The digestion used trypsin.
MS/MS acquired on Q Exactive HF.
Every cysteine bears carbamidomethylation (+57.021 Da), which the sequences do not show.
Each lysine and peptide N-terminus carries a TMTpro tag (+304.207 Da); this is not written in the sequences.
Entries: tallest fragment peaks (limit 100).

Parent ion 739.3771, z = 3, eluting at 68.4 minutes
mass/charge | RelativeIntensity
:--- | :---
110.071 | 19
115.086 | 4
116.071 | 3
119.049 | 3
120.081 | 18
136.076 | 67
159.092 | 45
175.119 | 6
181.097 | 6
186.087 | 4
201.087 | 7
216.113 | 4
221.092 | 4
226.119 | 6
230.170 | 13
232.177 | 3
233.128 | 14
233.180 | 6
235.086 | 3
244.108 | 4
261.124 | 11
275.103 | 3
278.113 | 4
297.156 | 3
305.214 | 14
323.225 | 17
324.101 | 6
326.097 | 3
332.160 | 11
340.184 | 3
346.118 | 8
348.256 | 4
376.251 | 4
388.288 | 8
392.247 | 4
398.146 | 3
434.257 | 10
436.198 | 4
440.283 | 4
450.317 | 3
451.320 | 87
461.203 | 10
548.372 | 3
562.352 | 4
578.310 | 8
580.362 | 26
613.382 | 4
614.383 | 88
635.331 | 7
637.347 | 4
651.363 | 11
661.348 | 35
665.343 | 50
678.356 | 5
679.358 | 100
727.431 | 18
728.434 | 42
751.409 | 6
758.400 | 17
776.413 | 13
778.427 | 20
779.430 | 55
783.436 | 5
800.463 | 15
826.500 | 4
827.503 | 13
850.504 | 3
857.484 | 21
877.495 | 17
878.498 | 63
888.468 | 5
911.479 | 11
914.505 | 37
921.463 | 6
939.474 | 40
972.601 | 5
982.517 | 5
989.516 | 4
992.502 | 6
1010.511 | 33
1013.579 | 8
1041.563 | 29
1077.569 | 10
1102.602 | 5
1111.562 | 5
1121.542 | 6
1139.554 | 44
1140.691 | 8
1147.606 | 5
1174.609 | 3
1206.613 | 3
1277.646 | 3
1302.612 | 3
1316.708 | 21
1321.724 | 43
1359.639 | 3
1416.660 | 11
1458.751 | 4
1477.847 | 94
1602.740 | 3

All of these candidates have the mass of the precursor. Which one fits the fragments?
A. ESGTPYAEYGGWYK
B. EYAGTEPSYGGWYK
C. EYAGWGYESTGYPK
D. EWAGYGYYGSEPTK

Choice A (ESGTPYAEYGGWYK). How many b and y ions match? 19 for A, 12 for B, 3 for C and 2 for D.

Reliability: almost certain
Peak identities: {"136.08": "imm. Y", "159.09": "imm. W", "201.09": "AE internal", "216.11": "GW-28 internal", "221.09": "YG internal", "233.13": "PY-28 internal", "244.11": "GW internal", "261.12": "PY internal", "278.11": "YGG internal", "305.21": "cleaved tag", "332.16": "PYA internal", "434.26": "b1", "451.32": "y1", "461.20": "PYAE internal", "578.31": "b3", "614.38": "y2", "651.36": "a4", "661.35": "b4-18", "679.36": "b4", "758.40": "b5-18", "776.41": "b5", "783.44": "y3-17", "800.46": "y3", "857.48": "y4", "911.48": "a6", "914.51": "y5", "921.46": "b6-18", "939.47": "b6", "982.52": "a7", "992.50": "b7-18", "1010.51": "b7", "1077.57": "y6", "1111.56": "a8", "1121.54": "b8-18", "1139.55": "b8", "1206.61": "y7", "1277.65": "y8", "1302.61": "b9", "1359.64": "b10", "1416.66": "b11", "1602.74": "b12"}